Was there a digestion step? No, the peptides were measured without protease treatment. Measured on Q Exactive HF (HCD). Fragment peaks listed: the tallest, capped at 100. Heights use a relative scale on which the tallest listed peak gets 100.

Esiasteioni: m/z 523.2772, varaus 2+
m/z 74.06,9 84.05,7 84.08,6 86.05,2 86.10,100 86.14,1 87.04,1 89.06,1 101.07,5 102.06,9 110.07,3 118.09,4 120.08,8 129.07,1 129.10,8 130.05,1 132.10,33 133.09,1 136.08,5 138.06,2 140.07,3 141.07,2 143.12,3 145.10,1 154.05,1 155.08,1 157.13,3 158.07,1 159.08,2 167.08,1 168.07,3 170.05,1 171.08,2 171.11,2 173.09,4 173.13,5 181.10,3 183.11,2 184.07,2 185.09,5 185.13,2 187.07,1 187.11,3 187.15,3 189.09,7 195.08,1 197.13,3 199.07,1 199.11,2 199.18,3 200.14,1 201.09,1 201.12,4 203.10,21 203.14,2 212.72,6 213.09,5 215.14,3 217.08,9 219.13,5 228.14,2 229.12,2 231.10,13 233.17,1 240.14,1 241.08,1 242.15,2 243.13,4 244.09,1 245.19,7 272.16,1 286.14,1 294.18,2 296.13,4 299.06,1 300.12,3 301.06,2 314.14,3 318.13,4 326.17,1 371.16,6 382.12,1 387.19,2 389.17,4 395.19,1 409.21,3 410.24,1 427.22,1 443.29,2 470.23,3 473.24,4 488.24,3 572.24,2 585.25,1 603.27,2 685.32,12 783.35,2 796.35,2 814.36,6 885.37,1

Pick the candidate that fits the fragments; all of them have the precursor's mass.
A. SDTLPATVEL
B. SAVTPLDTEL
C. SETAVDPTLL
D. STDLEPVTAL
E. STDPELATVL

Answer C: SETAVDPTLL. b and y ions matched: 1 for A, 2 for B, 8 for C, 3 for D and 2 for E.

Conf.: 99%
Marked peaks: 74.06 = Imm-T, 84.05 = Imm-E-H2O, 86.10 = Imm-L/I, 102.06 = Imm-E, 132.10 = y1, 143.12 = int AV-CO, 145.10 = int TA-CO, 155.08 = int TA-H2O, 171.11 = int AV, 173.09 = int TA, 181.10 = int PT-H2O, 185.09 = int DP-CO, 187.15 = int TL-CO, 189.09 = a2, 197.13 = int TL-H2O, 199.07 = b2-H2O, 199.11 = int PT, 203.10 = int ET-CO, 213.09 = int DP, 215.14 = int TL, 217.08 = b2, 231.10 = int ET, 245.19 = y2, 272.16 = int TAV, 286.14 = int AVD, 296.13 = int DPT-H2O, 300.12 = b3-H2O, 314.14 = int DPT, 318.13 = b3, 371.16 = b4-H2O, 387.19 = int TAVD, 389.17 = b4, 427.22 = int DPTL, 443.29 = y4, 470.23 = b5-H2O, 488.24 = b5, 585.25 = b6-H2O, 603.27 = b6, 783.35 = b8-H2O